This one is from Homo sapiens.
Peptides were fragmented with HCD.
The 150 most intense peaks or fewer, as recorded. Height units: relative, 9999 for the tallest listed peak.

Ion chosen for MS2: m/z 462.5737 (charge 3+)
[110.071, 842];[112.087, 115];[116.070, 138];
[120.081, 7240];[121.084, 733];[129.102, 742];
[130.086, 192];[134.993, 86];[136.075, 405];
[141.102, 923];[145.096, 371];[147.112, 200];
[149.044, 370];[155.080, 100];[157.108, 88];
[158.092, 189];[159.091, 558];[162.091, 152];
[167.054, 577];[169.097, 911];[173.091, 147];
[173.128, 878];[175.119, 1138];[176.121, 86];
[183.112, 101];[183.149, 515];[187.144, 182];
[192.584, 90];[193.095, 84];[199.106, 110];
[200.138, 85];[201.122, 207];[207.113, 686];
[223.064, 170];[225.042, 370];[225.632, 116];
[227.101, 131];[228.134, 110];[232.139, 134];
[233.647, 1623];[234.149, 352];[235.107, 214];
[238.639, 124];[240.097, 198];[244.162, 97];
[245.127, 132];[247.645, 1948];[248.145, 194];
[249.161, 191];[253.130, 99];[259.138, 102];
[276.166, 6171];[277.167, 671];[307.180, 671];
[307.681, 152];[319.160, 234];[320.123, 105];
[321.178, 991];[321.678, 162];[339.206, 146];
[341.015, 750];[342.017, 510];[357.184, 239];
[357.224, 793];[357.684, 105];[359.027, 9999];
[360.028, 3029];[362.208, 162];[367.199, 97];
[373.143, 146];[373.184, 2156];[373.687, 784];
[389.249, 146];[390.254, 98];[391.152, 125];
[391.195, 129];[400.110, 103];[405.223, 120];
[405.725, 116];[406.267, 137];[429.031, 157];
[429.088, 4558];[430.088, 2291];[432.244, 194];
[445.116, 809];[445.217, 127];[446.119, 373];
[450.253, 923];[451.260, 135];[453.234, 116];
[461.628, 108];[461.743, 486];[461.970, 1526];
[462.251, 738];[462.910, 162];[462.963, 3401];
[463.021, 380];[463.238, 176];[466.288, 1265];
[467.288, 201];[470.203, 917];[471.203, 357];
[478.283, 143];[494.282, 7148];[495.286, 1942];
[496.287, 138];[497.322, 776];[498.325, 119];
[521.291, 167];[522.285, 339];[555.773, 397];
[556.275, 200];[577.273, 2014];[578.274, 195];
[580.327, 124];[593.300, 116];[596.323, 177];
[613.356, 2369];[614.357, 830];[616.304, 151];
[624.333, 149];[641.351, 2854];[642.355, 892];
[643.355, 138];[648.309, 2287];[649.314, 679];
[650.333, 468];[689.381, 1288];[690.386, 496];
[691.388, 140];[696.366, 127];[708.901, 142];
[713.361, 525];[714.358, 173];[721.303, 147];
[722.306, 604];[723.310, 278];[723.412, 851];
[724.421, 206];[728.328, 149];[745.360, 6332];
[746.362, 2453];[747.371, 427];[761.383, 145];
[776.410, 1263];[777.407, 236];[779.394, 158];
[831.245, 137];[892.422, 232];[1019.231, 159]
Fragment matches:
110.071 imm. H
112.087 imm. R-NH3
120.081 b2-NH3²⁺
141.102 int PA-CO
157.108 y1-H2O
158.092 y1-NH3
159.091 imm. W
169.097 int PA
173.128 int VT-CO
175.119 y1
176.121 y1+i
183.112 int VT-H2O
201.122 int VT
238.639 b4-H2O²⁺
245.127 int FP
247.645 b4²⁺
248.145 b4²⁺+i
259.138 y2-NH3
276.166 y2
277.167 y2+i
321.178 b5²⁺
321.678 b5²⁺+i
357.224 b3
373.184 y6²⁺
373.687 y6²⁺+i
391.195 y3
405.223 b7²⁺
405.725 b7²⁺+i
466.288 a4
467.288 a4+i
470.203 int PAWD
471.203 int PAWD+i
494.282 b4
495.286 b4+i
496.287 b4+2i
555.773 b9²⁺
556.275 b9²⁺+i
577.273 y4
578.274 y4+i
613.356 a5
614.357 a5+i
641.351 b5
642.355 b5+i
643.355 b5+2i
648.309 y5
649.314 y5+i
728.328 y6-NH3
745.360 y6
746.362 y6+i
747.371 y6+2i
892.422 y7
Assignment: RVTHFPAWDTR
P(correct): 99%
Calculated mass: 1384.7000 Da
Bonds covered: 8 of 10
Protein: G patch domain and ankyrin repeat-containing protein 1 (GPANK1, O95872)
Neutral mass: 1384.699 Da